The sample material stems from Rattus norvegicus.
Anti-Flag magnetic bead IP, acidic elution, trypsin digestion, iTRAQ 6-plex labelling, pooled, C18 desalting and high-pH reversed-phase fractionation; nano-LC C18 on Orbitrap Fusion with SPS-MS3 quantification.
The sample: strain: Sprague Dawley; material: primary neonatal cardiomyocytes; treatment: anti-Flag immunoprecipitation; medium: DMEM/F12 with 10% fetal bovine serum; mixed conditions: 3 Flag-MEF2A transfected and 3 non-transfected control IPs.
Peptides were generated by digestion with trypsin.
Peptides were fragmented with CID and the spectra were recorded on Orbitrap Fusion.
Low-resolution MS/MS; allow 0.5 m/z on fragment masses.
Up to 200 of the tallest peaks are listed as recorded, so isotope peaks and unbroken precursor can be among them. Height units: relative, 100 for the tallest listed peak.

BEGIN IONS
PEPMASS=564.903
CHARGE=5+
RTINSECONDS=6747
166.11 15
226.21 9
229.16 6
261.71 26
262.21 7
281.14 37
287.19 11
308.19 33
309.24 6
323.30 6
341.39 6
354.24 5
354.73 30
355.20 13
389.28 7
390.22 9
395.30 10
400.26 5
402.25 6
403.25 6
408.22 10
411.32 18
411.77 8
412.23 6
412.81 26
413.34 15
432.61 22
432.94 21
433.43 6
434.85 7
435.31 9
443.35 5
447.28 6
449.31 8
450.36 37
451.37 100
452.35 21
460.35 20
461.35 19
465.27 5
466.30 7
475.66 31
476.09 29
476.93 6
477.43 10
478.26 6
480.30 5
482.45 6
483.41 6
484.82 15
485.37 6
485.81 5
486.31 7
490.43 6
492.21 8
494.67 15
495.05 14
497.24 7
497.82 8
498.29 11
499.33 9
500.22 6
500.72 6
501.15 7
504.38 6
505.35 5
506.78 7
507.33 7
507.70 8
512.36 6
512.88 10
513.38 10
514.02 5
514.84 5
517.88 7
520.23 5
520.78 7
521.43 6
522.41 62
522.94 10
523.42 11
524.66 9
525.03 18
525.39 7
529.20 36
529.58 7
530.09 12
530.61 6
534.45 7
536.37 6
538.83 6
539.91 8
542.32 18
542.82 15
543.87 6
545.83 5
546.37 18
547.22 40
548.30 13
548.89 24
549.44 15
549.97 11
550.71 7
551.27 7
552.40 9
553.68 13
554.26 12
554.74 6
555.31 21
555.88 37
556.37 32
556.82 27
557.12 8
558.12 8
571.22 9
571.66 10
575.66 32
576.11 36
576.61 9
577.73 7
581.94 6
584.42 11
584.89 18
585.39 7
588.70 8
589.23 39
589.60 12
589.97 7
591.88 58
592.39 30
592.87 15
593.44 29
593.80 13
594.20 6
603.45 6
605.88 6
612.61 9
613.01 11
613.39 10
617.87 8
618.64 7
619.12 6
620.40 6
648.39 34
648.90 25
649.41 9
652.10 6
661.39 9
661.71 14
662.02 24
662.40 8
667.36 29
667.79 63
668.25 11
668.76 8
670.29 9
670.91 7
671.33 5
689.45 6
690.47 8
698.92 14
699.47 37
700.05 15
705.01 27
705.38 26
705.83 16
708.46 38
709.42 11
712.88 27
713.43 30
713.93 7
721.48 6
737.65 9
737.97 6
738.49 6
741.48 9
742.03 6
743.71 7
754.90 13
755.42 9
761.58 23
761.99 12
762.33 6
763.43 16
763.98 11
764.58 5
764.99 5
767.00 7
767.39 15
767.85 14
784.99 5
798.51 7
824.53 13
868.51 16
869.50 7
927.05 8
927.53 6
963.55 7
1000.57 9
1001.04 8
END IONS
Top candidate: [iTRAQ8plex]-LGEHNIDVLEGNEQFIN[Deamidated]AAK[iTRAQ8plex], probability 0.98
PTMs: an iTRAQ 8-plex tag on the N-terminus, deamidation on N17 and an iTRAQ 8-plex tag on K20 | Chemical formula: C110[13C]14H198N32[15N]2O40 | Calculated mass: 2819.4915 Da | Share of listed intensity explained: 16% | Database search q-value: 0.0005 | Protein's organism: Sus scrofa | Order not fixed by the main ion series: L1-V8, G11-F15
Fragment annotation:
y1+: 451.37
y2+: 522.41
y3+: 593.44
y4+: 708.46
y10++: 698.92
y11++: 763.43
b8++: 591.88
b9++: 648.39
b15++: 1000.57
b6++ or y6++: 484.82
b4+ or b11++: 741.48
y14++ or b14++: 927.05
y1+ isotope: 452.35
y4+ isotope: 709.42